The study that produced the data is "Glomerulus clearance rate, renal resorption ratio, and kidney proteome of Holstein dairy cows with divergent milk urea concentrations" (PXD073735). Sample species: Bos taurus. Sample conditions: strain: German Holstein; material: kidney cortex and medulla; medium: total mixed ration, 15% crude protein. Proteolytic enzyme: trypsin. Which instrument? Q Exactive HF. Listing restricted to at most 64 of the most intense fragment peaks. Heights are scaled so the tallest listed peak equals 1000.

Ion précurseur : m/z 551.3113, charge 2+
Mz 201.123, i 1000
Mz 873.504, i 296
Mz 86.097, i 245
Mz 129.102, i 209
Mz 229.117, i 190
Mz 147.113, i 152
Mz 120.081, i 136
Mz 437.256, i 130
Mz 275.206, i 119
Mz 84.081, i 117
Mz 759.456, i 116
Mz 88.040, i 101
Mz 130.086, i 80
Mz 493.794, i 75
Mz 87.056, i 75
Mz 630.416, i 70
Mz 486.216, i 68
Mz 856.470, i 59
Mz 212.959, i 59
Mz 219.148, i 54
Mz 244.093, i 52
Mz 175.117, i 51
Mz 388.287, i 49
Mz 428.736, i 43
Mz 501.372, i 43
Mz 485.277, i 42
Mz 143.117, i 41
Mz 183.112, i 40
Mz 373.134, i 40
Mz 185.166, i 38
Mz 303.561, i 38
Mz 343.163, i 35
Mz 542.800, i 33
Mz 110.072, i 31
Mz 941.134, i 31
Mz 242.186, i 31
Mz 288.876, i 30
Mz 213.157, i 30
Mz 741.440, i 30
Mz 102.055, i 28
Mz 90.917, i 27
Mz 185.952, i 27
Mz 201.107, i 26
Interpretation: DLNEELLKK
Probability: 0.99
Other possibilities: n/a
Mods: none
Calculated mass: 1100.6077 Da
Mass error: +0.3 ppm
Bonds covered: 8 of 8
From protein: 3-oxoacyl-[acyl-carrier-protein] reductase (CBR4, A4IFA7)
Location: 188-196
Precursor neutral mass: 1100.608 Da
Peak annotations:
mz,ion
147.113,y(1)
275.206,y(2)
388.287,y(3)
501.372,y(4)
630.416,y(5)
759.456,y(6)
873.504,y(7)
437.256,y(7) 2+
493.794,y(8) 2+
229.117,b(2)
343.163,b(3)
129.102,y(1)-H2O
130.086,y(1)-NH3
741.440,y(6)-H2O
856.470,y(7)-NH3
428.736,y(7)-NH3 2+
485.277,y(8)-NH3 2+
88.040,a(1)
201.123,a(2)
542.800,p-NH3 2+
242.186,int. LK
244.093,int. NE
373.134,int. NEE
486.216,int. LNEE
84.081,imm. K-NH3
86.097,imm. L/I
87.056,imm. N
102.055,imm. E